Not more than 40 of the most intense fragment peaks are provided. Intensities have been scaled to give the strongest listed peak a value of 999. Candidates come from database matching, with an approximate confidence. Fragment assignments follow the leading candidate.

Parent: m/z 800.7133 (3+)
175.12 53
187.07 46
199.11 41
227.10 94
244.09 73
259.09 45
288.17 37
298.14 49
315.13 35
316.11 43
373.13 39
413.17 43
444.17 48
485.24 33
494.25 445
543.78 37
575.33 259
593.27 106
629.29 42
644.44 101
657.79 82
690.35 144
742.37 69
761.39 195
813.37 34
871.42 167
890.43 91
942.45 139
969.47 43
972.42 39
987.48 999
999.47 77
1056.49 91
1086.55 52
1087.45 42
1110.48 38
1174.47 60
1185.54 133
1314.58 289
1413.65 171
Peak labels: 175.12 y1+ +R, 575.33 y6+, 288.17 y6++, 690.35 y7+ +N[+0.9840], 761.39 y8+ +A, 890.43 y9+ +E, 987.48 y10+ +P, 494.25 y10++, 1086.55 y11+ +V, 543.78 y11++, 629.29 b6+, 742.37 b7+ +L, 871.42 b8+ +E, 942.45 b9+ +A, 999.47 b10+ +G, 1056.49 b11+ +G, 1185.54 b12+ +E, 593.27 b12++, 1314.58 b13+ +E, 657.79 b13++, 1413.65 b14+ +V, 969.47 y10-H2O+, 485.24 y10-H2O++, 187.07 internal-AD, 199.11 internal-PE-CO, 227.10 internal-PE, 244.09 internal-GGE, 259.09 internal-EE, 298.14 internal-PEA, 315.13 internal-GQE, 316.11 internal-EAD, 373.13 internal-GGEE, 413.17 internal-PEAN[+0.9840], 444.17 internal-QEAD
Rank 1: KGQEADLEAGGEEVPEAN[+0.9840]GSAGKR - 0.99
Modifications: deamidation on N18 | Chemical formula: C97H158N30O41 | Theoretical neutral mass: 2399.1201 Da | From protein: Cell growth-regulating nucleolar protein (LYAR, Q9NX58) | Residues: 225-248 | Organism: Homo sapiens | Neutral mass: 2399.118 Da | Stretches of unproven order: K1-D6, G19-K23

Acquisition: Sample: Homo sapiens. Conditions of this sample: method: label-free. Protein digestion was performed with trypsin. Dissociation method: HCD.